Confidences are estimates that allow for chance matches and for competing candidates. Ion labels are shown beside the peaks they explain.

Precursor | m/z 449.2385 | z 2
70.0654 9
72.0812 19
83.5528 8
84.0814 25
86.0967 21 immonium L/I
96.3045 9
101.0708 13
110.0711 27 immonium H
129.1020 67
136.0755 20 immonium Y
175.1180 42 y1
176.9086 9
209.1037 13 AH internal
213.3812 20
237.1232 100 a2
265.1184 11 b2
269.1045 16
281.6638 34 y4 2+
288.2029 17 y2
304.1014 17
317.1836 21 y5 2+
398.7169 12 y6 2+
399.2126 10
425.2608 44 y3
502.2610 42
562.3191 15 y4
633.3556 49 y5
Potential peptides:
#1 TYAHHLR [0.99]
PTMs: none; Formula: C40H60N14O10; Monoisotopic mass: 896.4617 Da; Matched intensity: 62%; Cleavages seen: 6 of 6; Measured neutral mass: 896.462 Da; Cleavage: one end was not made by the enzyme; Stretches of unproven order: none

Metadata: The biological material was derived from Maribacter sp. MAR_2009_72. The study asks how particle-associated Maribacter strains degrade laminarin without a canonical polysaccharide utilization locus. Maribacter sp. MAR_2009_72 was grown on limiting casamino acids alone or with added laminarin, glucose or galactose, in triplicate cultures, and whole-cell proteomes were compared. The sample: strain: MAR_2009_72 (DSM 29384); material: cells; medium: HaHa_100V with 0.3 g/L casamino acids; treatment: galactose; dose: 2 g/L; time: harvest at OD600 0.25. Enzyme used for proteolysis: trypsin. Instrument: Q Exactive HF, HCD.